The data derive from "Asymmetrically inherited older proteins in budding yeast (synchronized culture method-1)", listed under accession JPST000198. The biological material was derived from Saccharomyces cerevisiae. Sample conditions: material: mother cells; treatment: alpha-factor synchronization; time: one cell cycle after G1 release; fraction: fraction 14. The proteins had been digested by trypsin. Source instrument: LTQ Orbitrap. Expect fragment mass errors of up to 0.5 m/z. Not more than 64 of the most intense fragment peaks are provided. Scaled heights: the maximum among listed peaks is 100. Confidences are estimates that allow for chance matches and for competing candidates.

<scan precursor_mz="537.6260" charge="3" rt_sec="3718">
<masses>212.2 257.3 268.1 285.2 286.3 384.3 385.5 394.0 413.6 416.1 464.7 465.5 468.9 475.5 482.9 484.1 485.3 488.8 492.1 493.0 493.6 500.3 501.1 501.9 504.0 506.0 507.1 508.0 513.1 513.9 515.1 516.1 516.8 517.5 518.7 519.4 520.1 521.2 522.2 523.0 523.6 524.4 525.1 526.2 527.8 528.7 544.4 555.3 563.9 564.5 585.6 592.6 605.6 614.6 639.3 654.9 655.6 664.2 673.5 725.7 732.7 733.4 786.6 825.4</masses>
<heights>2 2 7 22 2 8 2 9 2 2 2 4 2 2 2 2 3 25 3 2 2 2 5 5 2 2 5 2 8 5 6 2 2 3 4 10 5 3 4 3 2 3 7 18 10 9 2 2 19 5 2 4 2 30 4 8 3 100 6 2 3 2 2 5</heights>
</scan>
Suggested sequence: FHVTPQDIEQLRK - 0.99
Modifications: none | Formula: C72H115N21O21 | Bond coverage: 6 of 12 | Protein's organism: Saccharomyces cerevisiae | Observed mass: 1609.856 Da
Annotated peaks:
664.2 y11++
614.6 y10++
488.8 y12+++
285.2 b2+
563.9 y9++
394.0 y6++
654.9 b11++ or y11-H2O++
384.3 b3+
673.5 y5+
825.4 b7+
485.3 b4+
786.6 y6+
385.5 b3+ iso1